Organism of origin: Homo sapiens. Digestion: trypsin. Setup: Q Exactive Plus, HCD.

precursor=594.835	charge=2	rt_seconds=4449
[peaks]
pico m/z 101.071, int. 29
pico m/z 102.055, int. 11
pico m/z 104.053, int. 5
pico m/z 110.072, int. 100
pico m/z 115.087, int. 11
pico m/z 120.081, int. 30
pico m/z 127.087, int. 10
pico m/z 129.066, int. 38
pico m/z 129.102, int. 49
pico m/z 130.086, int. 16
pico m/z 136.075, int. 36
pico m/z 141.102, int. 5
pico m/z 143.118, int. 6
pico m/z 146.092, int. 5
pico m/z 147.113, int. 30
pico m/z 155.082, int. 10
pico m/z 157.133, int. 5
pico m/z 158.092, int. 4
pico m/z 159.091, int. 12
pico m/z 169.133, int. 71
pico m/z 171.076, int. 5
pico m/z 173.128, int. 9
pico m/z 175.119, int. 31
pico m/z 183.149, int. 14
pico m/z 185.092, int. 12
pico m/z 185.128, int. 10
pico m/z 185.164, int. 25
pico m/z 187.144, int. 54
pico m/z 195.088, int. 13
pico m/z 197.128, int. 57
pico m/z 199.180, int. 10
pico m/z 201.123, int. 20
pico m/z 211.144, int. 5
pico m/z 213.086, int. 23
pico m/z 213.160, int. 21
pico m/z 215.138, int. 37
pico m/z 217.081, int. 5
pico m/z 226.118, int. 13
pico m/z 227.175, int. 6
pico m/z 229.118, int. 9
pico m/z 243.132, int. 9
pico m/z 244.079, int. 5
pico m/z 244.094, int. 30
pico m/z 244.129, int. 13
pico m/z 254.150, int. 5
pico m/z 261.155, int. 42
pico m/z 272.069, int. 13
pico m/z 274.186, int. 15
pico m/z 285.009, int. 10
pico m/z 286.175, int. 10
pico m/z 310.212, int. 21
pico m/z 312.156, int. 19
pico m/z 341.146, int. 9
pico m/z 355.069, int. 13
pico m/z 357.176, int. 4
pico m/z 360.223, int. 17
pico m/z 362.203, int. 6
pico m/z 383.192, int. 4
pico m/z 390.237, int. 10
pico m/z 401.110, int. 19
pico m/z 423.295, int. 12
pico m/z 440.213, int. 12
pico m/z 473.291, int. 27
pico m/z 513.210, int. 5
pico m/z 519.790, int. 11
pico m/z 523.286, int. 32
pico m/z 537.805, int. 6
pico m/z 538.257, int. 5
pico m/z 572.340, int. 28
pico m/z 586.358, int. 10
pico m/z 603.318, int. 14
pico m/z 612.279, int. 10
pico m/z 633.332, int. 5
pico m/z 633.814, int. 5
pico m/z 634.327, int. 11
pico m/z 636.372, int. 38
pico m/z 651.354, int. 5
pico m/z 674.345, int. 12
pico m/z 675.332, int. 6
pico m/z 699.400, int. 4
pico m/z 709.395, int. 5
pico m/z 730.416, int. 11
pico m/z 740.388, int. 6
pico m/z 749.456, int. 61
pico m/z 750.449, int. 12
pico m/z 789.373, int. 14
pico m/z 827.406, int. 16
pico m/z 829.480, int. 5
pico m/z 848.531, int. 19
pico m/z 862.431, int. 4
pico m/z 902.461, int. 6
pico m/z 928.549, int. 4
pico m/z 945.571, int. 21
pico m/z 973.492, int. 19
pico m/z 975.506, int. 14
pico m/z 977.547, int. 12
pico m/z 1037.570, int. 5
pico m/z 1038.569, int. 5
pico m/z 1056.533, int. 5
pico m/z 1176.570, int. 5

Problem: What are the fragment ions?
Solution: 147.113 is y1+ +K, 261.155 is y2+ +N, 360.223 is y3+ +V, 523.286 is y4+ +Y, 636.372 is y5+ +L, 749.456 is y6+ +I, 848.531 is y7+ +V, 945.571 is y8+ +P, 473.291 is y8++, 129.066 is b2+ +AG, 244.094 is b3+ +D, 341.146 is b4+ +P, 440.213 is b5+ +V, 129.102 is y1-H2O+, 130.086 is y1-NH3+, 244.129 is y2-NH3+, 928.549 is y8-NH3+, 101.071 is a2+, 310.212 is int(PVI), 312.156 is int(DPV), 390.237 is int(ILY), 423.295 is int(PVIL), 586.358 is int(PVILY), 136.075 is Y immonium

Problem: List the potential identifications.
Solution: AGDPVILYVNK (0.99)

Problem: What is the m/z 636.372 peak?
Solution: That peak, m/z 636.372, is y5+: the last 5 residues (LYVNK), charge 1+.

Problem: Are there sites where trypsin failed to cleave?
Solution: It has none.